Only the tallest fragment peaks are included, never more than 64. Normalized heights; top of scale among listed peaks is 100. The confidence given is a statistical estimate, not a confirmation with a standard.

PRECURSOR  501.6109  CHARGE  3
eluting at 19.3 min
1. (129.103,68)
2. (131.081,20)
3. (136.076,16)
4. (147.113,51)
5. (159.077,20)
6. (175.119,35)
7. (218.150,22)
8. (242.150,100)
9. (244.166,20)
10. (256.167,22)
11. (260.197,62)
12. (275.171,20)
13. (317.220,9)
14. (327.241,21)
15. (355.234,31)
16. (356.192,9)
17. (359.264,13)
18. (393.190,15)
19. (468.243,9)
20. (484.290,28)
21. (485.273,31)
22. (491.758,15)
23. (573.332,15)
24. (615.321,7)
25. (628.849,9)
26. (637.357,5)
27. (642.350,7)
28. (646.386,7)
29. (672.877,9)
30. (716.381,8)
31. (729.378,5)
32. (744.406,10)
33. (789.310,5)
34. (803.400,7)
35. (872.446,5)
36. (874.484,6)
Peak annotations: 129.103 (y1-18), 131.081 (a2), 147.113 (y1), 159.077 (b2), 244.166 (y2), 573.332 (y11^2), 628.849 (y12-17^2), 637.357 (y12^2), 672.877 (y13^2), 716.381 (y14^2), 874.484 (y8)
Call: ASAQASLASKDKTPK, confident
Mods: none
Theoretical neutral mass: 1501.8100 Da
Precursor mass error: +0.6 ppm
Precursor neutral mass: 1501.811 Da

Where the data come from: This sample is of Mus musculus origin. Sample conditions: material: nuclear extract; extract: GFP-trap immunoprecipitate. Digested with trypsin. Fragment spectra were generated by HCD and measured on Q Exactive HF-X.